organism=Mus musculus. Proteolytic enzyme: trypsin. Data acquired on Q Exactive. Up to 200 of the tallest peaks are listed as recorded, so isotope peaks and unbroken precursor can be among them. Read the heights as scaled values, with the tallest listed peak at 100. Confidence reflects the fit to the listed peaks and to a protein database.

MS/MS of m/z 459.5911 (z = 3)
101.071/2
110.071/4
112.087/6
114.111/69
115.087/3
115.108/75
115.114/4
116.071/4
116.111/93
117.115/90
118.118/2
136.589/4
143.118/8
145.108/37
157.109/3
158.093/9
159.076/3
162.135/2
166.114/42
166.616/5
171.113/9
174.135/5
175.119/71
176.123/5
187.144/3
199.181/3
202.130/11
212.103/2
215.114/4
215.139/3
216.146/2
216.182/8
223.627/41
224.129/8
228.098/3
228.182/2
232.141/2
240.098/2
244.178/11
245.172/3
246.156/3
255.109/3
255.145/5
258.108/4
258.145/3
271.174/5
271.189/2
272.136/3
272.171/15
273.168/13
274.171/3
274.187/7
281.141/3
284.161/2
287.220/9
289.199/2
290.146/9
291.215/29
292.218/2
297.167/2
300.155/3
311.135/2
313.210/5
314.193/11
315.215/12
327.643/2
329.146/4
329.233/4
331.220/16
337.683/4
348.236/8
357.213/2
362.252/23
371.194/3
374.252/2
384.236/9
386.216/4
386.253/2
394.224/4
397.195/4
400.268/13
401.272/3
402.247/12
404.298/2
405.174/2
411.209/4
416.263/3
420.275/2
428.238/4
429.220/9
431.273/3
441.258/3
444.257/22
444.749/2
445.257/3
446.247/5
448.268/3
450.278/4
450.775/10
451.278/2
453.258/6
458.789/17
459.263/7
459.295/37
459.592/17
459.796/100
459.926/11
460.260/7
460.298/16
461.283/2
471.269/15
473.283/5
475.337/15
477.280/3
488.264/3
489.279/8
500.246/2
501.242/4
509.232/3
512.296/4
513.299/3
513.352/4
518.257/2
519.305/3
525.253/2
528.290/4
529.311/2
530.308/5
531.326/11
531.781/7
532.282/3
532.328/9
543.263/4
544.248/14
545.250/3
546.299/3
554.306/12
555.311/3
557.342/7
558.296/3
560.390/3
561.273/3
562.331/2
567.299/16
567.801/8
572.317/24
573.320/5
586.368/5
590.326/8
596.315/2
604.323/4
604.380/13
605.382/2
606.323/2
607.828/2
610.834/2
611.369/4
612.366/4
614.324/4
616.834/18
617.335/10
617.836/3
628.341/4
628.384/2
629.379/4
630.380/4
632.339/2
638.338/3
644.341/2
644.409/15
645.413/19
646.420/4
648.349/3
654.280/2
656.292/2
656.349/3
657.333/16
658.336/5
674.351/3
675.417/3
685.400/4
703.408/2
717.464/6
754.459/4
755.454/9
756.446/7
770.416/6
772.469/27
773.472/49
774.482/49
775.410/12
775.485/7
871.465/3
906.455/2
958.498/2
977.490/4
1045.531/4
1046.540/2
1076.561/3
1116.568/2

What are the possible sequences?
(itraq4)-VASSTLLDDRR [firm]

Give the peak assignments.
175.12 y1
331.22 y2
166.11 y2 2+
446.25 y3
223.63 y3 2+
561.27 y4
281.14 y4 2+
337.68 y5 2+
394.22 y6 2+
444.75 y7 2+
488.26 y8 2+
531.78 y9 2+
567.30 y10 2+
244.18 b1
315.22 b2
402.25 b3
489.28 b4
590.33 b5
703.41 b6
157.11 y1-H2O
158.09 y1-NH3
313.21 y2-H2O
314.19 y2-NH3
428.24 y3-H2O
429.22 y3-NH3
215.11 y3-NH3 2+
543.26 y4-H2O
544.25 y4-NH3
272.14 y4-H2O 2+
656.35 y5-H2O
657.33 y5-NH3
770.42 y6-NH3
871.47 y7-NH3
958.50 y8-NH3
1045.53 y9-NH3
1116.57 y10-NH3
558.30 y10-H2O 2+
384.24 b3-H2O
471.27 b4-H2O
572.32 b5-H2O
685.40 b6-H2O
216.18 a1
287.22 a2
374.25 a3
461.28 a4
562.33 a5
675.42 a6
459.59 p 3+
159.08 int. AS
187.14 int. TL-CO
215.14 int. TL
500.25 int. LDDR
112.09 imm R-NH3
145.11 intact tag
114.11 reporter
115.11 reporter
115.11 reporter
116.11 reporter
117.12 reporter
118.12 reporter M+1
166.62 y2 2+ M+1
176.12 y1 M+1
224.13 y3 2+ M+1
459.93 p 3+ M+1
460.26 p 3+ M+2
532.28 y9 2+ M+1
545.25 y4-NH3 M+1
567.80 y10 2+ M+1
573.32 b5-H2O M+1
658.34 y5-NH3 M+1
1046.54 y9-NH3 M+1

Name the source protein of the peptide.
General vesicular transport factor p115 (Uso1, Q9Z1Z0), residues 30 to 40.

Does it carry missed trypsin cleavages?
1 missed, following R10.

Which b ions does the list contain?
b1, b2, b3, b4, b5 and b6.

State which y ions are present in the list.
y1, y2, y3, y4, y5, y6, y7, y8, y9 and y10.